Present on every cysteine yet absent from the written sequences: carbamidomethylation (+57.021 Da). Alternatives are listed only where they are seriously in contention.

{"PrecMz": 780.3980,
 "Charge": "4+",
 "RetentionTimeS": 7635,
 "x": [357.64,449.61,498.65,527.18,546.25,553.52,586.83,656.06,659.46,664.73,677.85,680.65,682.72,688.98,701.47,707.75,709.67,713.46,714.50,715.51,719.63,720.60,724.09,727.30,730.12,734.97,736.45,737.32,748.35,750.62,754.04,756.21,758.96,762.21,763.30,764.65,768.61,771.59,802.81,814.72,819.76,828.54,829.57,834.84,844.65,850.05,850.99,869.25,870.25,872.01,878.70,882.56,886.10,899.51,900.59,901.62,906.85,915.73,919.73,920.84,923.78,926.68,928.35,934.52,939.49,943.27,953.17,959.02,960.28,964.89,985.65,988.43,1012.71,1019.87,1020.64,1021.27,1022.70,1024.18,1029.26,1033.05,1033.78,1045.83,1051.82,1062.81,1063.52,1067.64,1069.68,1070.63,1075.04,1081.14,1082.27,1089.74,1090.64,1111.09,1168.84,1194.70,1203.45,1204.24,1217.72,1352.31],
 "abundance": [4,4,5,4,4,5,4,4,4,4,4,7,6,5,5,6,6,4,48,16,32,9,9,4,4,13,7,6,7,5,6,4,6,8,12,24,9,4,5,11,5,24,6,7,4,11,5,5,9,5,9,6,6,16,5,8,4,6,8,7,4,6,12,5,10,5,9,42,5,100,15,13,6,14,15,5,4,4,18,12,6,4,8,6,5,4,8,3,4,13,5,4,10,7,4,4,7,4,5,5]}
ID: INPEVPVDLVIDHSVQVDSYANPEALER
Probability: 90%
Chemical formula: C137H216N36O47
Mass error: +0.3 ppm
Matched intensity: 31%
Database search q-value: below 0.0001
From protein: Aconitate hydratase A (acnA, P63433)
Protein positions: 117-144
Measured neutral mass: 3117.563 Da
Order taken from the database: I1-N2, P3-V5, P6-V15, P23-R28
Assigned peaks:
- 964.89: y26+++
- 714.50: y6+
- 828.54: y7+
- 1029.26: b19++
- 899.51: y8+
- 715.51: y6+ isotope
- 985.65: b18++
- 928.35: b17++
- 814.72: b15++
- 878.70: b16++
- 829.57: y7+ isotope
- 900.59: y8+ isotope
- 553.52: b5+

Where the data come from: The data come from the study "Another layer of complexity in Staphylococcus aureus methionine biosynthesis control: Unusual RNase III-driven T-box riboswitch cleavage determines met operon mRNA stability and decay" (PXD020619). Organism(s): Staphylococcus aureus subsp. aureus str. Newman. Cleavage enzyme: trypsin. The technique used to fragment the peptides was CID. Expect fragment mass errors of up to 0.5 m/z.